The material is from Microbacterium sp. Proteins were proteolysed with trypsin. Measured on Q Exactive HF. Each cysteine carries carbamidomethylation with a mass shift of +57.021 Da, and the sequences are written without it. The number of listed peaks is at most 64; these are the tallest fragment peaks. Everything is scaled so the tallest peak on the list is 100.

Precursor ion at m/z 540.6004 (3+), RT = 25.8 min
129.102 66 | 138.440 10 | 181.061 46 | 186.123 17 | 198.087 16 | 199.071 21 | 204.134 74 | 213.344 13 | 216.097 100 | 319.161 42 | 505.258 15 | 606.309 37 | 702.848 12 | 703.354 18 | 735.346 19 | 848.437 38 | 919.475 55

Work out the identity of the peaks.
* 204.134 = y2 +GK
* 319.161 = y3 +D
* 505.258 = y5 +SV
* 606.309 = y6 +T
* 735.346 = y7 +E
* 848.437 = y8 +L
* 919.475 = y9 +A
* 702.848 = y14^2+
* 216.097 = b2 +SQ
* 129.102 = y1-H2O
* 186.123 = y2-H2O
* 198.087 = b2-H2O
* 199.071 = b2-NH3
* 703.354 = y14^2+ isotope

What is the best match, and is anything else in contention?
SQANDGKALETSVDGK
Est. probability: 99%

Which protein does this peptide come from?
Coenzyme F420-0:L-glutamate ligase (NMQ05_08385, A0ACD4BAV2, Microbacterium maritypicum), residues 2 to 17.

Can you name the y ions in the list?
y2, y3, y5, y6, y7, y8, y9 and y14.